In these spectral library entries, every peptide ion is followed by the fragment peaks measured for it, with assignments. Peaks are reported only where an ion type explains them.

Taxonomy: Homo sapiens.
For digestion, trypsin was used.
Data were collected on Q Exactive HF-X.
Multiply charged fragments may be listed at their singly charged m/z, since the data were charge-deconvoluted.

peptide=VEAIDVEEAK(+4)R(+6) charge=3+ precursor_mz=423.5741
201.1239	42	a2
215.1029	3	int DV
229.1188	30	b2
300.1555	19	b3
313.2633	3	y2
321.6949	3	y5^2+
371.2270	5	y6^2+
384.2986	14	y3
428.7436	11	y7^2+
513.3386	19	y4
520.8036	8	y9^2+
576.3214	5	y10-18^2+
585.3270	5	y10^2+
624.3735	3	y5-18
642.3830	46	y5
741.4525	34	y6
838.4642	5	y7-18
839.4556	4	y7-17
856.4783	100	y7
969.5621	20	y8
Confidence: 0.99

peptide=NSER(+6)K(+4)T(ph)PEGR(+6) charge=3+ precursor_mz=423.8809
232.6322	42	y4^2+
238.1613	35	y2
274.1495	18	y5-98^2+
367.2041	24	y3
464.2578	100	y4
547.2978	16	y5-98
578.2964	7	y9^2+
608.3395	15	b5-17
625.3655	39	b5
708.4044	30	b6-98
970.5778	16	y8-98
1057.6115	64	y9-98
Confidence: 0.98

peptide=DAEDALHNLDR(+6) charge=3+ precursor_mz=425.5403
296.1667	5	y2
298.1030	6	b3-18
316.1151	12	b3
409.2531	8	y3
506.2714	3	y4-17
523.2946	42	y4
643.3259	3	y5-17
660.3544	100	y5
773.4405	22	y6
844.4764	18	y7
959.5051	24	y8
1070.5345	20	y9-18
1088.5439	14	y9
Confidence: 0.99

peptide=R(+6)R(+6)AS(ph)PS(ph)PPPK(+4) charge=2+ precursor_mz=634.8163
230.1810	15	y2-18
248.1911	15	y2
325.2493	8	b2
327.2334	19	y3-18
345.2444	32	y3
365.1845	8	b6-98^2+
424.2861	38	y4-18
442.2972	90	y4
465.3088	40	b4-98
608.3663	16	y6-98
625.8075	11	p-18^2+
729.3599	100	b6-98
809.3297	10	b6-18
1268.6179	75	p
Confidence: 0.99